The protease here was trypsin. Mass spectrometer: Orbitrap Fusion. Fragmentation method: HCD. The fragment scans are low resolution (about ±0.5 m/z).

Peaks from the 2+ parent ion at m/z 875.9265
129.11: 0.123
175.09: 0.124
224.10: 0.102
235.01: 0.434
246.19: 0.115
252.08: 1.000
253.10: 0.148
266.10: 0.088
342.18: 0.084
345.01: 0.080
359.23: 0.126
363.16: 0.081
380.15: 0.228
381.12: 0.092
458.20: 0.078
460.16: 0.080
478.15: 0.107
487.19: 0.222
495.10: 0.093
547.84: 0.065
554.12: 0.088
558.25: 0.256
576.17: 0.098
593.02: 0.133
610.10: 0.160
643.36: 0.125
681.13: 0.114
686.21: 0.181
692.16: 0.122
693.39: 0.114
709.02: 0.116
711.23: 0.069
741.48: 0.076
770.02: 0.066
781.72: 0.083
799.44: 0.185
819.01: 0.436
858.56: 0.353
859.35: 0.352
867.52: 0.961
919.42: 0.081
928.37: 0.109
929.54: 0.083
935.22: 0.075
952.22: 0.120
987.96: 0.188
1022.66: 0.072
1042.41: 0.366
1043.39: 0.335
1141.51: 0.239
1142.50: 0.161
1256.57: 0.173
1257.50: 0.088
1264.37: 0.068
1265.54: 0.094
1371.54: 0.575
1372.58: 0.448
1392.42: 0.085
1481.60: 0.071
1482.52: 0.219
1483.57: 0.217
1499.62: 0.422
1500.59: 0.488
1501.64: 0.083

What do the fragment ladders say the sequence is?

The precursor appears at m/z 875.9265 with charge 2+; its neutral mass is 1749.838 Da.

With water plus a proton (19.018) as the starting point, the y ladder from the C-terminus reads:
y1 175.09: +156.07 = R
y2 246.19: +71.10 = A
y3 359.23: +113.04 = L/I
y4 487.19: +127.96 = K/Q
y5 558.25: +71.06 = A
y7 799.44: +241.19 = a gap (could be K/Q + L/I, in either order)
y8 928.37: +128.93 = E
y9 1042.41: +114.04 = N
y10 1141.51: +99.10 = V
y11 1256.57: +115.06 = D
y12 1371.54: +114.97 = D
y13 1499.62: +128.08 = K/Q
Remaining mass between the last y ion and MH+: 251.23 = a gap (could be H + N, in either order)

The b ions, taken from the N-terminus, build up from a proton (1.007):
b2 252.08: +251.07 = a gap (could be H + N, in either order)
b3 380.15: +128.07 = K/Q
b4 495.10: +114.95 = D
b5 610.10: +115.00 = D
b? 952.22: +342.12 = a gap (could be R + W, in either order)
b? 1264.37: +312.15 = a gap consistent with R + R
b? 1392.42: +128.05 = K/Q
Gap between the last b ion and the whole peptide (MH+, less water): 340.42 = a gap that this step does not resolve

Putting the steps together: <251.07>(K/Q)DDVNE<241.19>A(K/Q)LAR. This is not a full sequence. Mass does not tell L from I, so L stands for either.

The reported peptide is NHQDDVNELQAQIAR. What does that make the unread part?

Gap 251.07 -> NH (251.102)
Gap 241.19 -> LQ (241.143)
Peptide mass: 1749.839 Da (calculated).

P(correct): 99%
Explained peaks: {"252.08": "b2", "1371.54": "y12", "1500.59": "y13 13C", "1372.58": "y12 13C", "819.01": "y14++", "235.01": "b2-NH3", "1499.62": "y13", "1042.41": "y9", "558.25": "y5", "1141.51": "y10", "380.15": "b3", "487.19": "y4", "1482.52": "y13-NH3", "1483.57": "y13-NH3 13C", "799.44": "y7", "686.21": "y6 or y12++", "1256.57": "y11", "1142.50": "y10 13C", "610.10": "b5", "593.02": "b5-NH3", "359.23": "y3", "175.09": "y1", "692.16": "b6-NH3", "952.22": "b8", "246.19": "y2", "681.13": "a6", "928.37": "y8", "478.15": "b4-NH3", "224.10": "a2", "495.10": "b4", "1257.50": "y11 13C", "1392.42": "b12", "342.18": "y3-NH3", "929.54": "y8 13C", "363.16": "b3-NH3", "741.48": "y13-H2O++", "935.22": "b8-NH3", "1481.60": "y13-H2O", "1264.37": "b11"}